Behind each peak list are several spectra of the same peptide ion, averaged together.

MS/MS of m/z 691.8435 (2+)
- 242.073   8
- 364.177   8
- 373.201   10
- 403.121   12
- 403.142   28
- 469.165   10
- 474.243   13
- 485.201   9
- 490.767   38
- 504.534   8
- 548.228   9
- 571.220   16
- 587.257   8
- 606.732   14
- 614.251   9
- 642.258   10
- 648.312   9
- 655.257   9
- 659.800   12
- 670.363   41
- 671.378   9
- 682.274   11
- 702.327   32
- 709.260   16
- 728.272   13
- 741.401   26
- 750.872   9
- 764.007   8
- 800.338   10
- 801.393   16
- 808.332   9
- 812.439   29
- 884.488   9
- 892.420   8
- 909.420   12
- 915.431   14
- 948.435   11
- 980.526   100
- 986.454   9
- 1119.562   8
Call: SDAEPAAAPVPETK (prob. 90%)
PTMs: none; Formula: C59H95N15O23; Explained intensity: 50%; Cleavages seen: 6 of 13; Stretches of unproven order: D2-E4, P5-A6, P9-V10, P11-K14
Annotated peaks: y4 474.24; y6 670.36; y7 741.40; y8 812.44; y10 980.53; y10++ 490.77; y13++ 648.31; b4 403.14; b6 571.22; b7 642.26; b10 909.42

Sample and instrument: Species of origin: Zea mays. Which fragmentation method? CID.